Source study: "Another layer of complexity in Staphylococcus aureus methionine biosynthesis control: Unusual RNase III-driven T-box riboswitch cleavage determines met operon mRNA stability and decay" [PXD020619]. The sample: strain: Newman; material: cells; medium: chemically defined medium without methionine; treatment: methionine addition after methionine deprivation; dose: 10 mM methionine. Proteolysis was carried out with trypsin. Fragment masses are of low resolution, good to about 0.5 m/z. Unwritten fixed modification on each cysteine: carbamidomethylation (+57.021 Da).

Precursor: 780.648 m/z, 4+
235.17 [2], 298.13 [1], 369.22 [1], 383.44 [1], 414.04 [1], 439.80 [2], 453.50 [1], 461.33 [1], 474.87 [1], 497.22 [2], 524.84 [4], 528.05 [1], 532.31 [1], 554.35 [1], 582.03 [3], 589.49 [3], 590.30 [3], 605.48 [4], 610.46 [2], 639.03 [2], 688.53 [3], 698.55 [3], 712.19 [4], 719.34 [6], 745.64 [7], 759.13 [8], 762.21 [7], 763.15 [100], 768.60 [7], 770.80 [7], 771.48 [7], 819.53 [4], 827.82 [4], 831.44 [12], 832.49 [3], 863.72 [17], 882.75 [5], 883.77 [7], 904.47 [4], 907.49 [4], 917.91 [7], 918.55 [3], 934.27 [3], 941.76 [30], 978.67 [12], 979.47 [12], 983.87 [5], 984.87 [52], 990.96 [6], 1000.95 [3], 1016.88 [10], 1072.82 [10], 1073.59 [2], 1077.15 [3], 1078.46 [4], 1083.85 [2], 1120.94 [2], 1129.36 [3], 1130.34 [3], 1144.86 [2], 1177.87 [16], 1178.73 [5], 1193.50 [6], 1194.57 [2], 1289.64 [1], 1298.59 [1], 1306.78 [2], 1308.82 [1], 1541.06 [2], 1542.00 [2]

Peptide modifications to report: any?
Yes. Modification(s): a heavy SILAC label on K27.

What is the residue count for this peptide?
Number of residues: 27.

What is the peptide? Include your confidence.
1) APEAYPHPIYNNVLPHIDVFLENGYTK[+8.0142], probability 99%

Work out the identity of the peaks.
298.13 b3 | 719.34 y6 | 770.80 y13^2 | 831.44 y21^3 | 863.72 y22^3 | 907.49 b16^2 | 934.27 y16^2 | 941.76 y24^3 | 978.67 y25-H2O^3 | 984.87 y25^3 | 990.96 y17^2 | 1016.88 y26^3 | 1072.82 y18^2 | 1078.46 y9 | 1129.36 y19^2 | 1144.86 b20^2 | 1177.87 y20^2 | 1193.50 y10 | 1194.57 y10 13C

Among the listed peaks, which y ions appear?
y6, y9, y10, y13, y16, y17, y18, y19, y20, y21, y22, y24, y25 and y26.

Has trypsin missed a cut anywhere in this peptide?
No missed cleavages.

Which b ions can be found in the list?
b3, b16 and b20.

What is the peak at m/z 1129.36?
m/z 1129.36, ion y19^2, the last 19 residues (IYNNVLPHIDVFLENGYTK), charge 2+.